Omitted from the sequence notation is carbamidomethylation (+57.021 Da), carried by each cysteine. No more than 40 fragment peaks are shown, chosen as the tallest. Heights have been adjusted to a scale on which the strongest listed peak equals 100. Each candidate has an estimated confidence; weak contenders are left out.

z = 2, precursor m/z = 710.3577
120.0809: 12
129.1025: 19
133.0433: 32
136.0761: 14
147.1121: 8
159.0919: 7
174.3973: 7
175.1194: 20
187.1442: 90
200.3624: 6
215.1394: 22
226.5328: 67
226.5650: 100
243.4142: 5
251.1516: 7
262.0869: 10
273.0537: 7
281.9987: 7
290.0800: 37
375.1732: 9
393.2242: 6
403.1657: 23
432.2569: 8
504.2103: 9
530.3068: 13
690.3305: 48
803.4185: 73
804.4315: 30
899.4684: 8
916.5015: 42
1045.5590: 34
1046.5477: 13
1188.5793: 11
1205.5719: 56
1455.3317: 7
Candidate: TICEILCNGLAR (99%)
PTMs: only the fixed ones
Formula: C58H102N18O19S2
Calculated mass: 1418.7010 Da
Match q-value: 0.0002
Observed mass: 1418.701 Da
Assigned peaks: 175.12 -> y1 | 530.31 -> y5 | 690.33 -> y6 | 803.42 -> y7 | 916.50 -> y8 | 1045.56 -> y9 | 1205.57 -> y10 | 215.14 -> b2 | 375.17 -> b3 | 504.21 -> b4 | 899.47 -> y8-NH3 | 187.14 -> a2 | 262.09 -> int(CE-CO) | 290.08 -> int(CE) | 403.17 -> int(ICE) | 133.04 -> imm C(cam)

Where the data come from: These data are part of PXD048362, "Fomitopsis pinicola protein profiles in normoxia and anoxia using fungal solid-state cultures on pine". In terms of species, the sample is from Fomitopsis pinicola. Proteolysis was carried out with trypsin. Instrument | Orbitrap Exploris 480.